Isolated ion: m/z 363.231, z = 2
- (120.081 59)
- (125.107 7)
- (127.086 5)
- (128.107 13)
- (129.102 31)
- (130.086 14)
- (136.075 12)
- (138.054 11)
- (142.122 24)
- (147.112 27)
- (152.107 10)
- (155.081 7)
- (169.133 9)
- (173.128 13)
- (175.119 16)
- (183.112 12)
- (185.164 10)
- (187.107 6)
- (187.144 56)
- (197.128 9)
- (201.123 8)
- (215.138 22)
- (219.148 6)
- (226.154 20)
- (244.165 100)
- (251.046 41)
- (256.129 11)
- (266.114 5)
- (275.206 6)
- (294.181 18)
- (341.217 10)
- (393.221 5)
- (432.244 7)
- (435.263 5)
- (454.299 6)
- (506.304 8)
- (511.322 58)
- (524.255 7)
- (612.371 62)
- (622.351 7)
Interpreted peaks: 147.112 y1; 244.165 y2; 454.299 y4; 511.322 y5; 612.371 y6; 215.138 b2; 129.102 y1-18; 130.086 y1-17; 226.154 y2-18; 197.128 b2-18; 187.144 a2; 127.086 int GP-28; 155.081 int GP; 256.129 int TGP
Likeliest peptide: LTGPLPK (strong) / LTGPIPK (very weak)
The I/L forms fit the peaks equally well.
Explained intensity: 56%
Measured neutral mass: 724.447 Da

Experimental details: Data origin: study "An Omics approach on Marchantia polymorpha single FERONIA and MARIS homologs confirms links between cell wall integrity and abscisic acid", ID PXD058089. Sample from Marchantia polymorpha. Peptides were produced with trypsin as the protease. The spectra come from Q Exactive Plus, and fragmentation was by HCD.